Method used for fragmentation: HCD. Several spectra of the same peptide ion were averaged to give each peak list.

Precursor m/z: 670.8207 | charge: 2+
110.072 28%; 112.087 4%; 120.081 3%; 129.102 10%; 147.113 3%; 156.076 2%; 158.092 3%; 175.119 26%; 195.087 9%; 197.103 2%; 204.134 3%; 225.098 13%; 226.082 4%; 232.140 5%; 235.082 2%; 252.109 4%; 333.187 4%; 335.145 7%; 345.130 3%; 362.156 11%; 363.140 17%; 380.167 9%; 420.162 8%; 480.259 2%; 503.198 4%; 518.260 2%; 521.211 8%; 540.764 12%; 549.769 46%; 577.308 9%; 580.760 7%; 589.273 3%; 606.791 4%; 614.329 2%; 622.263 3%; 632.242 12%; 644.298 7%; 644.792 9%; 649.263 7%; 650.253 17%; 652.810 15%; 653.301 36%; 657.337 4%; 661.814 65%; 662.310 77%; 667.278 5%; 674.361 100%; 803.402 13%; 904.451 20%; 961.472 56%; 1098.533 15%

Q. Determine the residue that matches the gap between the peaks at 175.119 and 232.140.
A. The match is glycine (G): gap 57.021, residue mass 57.021.

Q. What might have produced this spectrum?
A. QNHGTEPPFTGR
Conf.: confident

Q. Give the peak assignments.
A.
* 175.119 = y1
* 232.140 = y2
* 333.187 = y3
* 480.259 = y4
* 577.308 = y5
* 674.361 = y6
* 803.402 = y7
* 904.451 = y8
* 961.472 = y9
* 1098.533 = y10
* 549.769 = y10++
* 606.791 = y11++
* 380.167 = b3
* 667.278 = b6
* 158.092 = y1-NH3
* 657.337 = y6-NH3
* 540.764 = y10-H2O++
* 225.098 = b2-H2O
* 226.082 = b2-NH3
* 362.156 = b3-H2O
* 363.140 = b3-NH3
* 420.162 = b4-NH3
* 521.211 = b5-NH3
* 649.263 = b6-H2O
* 650.253 = b6-NH3
* 661.814 = parent-H2O++
* 662.310 = parent-NH3++
* 195.087 = int. HG
* 252.109 = int. NH
* 110.072 = imm. H
* 112.087 = imm. R-NH3
* 120.081 = imm. F

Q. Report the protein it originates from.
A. Peptide methionine sulfoxide reductase MsrB (msrB, P0A746), residues 23 to 34.

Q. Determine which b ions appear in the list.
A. b3 and b6.

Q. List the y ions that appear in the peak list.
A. y1, y2, y3, y4, y5, y6, y7, y8, y9, y10 and y11.

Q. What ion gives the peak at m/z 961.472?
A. That peak, m/z 961.472, is y9: the last 9 residues (GTEPPFTGR), charge 1+.